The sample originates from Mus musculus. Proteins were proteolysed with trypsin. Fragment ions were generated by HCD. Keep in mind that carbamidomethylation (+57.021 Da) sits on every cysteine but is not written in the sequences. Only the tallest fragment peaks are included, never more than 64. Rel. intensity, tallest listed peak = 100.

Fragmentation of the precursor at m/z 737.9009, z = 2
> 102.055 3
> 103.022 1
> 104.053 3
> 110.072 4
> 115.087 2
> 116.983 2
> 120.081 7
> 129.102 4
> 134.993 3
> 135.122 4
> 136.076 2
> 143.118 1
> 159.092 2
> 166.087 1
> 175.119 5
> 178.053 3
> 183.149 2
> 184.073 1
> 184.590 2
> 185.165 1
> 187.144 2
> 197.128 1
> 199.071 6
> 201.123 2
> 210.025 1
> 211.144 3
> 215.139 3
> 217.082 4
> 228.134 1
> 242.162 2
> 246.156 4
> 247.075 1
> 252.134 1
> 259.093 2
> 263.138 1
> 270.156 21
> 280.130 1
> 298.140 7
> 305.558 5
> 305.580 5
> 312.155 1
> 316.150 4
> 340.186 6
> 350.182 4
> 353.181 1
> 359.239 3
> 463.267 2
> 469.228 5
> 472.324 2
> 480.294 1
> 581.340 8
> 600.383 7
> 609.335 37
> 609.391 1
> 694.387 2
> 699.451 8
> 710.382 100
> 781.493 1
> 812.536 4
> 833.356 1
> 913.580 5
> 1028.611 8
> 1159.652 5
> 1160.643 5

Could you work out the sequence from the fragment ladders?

The precursor at m/z 737.9009, charge 2+, has a neutral mass of 1473.787 Da.

y ladder, read from the C-terminal end, beginning with water plus a proton (19.018):
y1 175.119: +156.101 = R
y2 246.156: +71.037 = A
y3 359.239: +113.083 = L/I
y4 472.324: +113.085 = L/I
y5 600.383: +128.059 = Q
y6 699.451: +99.068 = V
y7 812.536: +113.085 = L/I
y8 913.580: +101.044 = T
y9 1028.611: +115.031 = D
y10 1159.652: +131.041 = M
Subtract the last y ion from the whole peptide (MH+): 315.14 = a stretch that the mass alone does not identify

Starting from a proton (1.007), the b series reads from the N-terminus:
b2 217.082: +216.075 = a gap consistent with D + T, or E + S
b3 316.150: +99.068 = V

Partial sequence: [216.075]VMDTLVQLLAR. L is written for L/I.

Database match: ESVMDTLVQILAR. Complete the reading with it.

216.075 = ES (calculated 216.075)
Its calculated mass is 1473.786 Da, and the precursor gives 1473.787.

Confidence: firm, 99%
Annotation:
ion	m/z
y9	1028.611
y6	699.451
b3-H2O	298.140
y5	600.383
b2-H2O	199.071
y8	913.580
y1	175.119
y10	1159.652
b2	217.082
b3	316.150
y7	812.536
y2	246.156
imm(M)	104.053
y3	359.239
a1	102.055
y4	472.324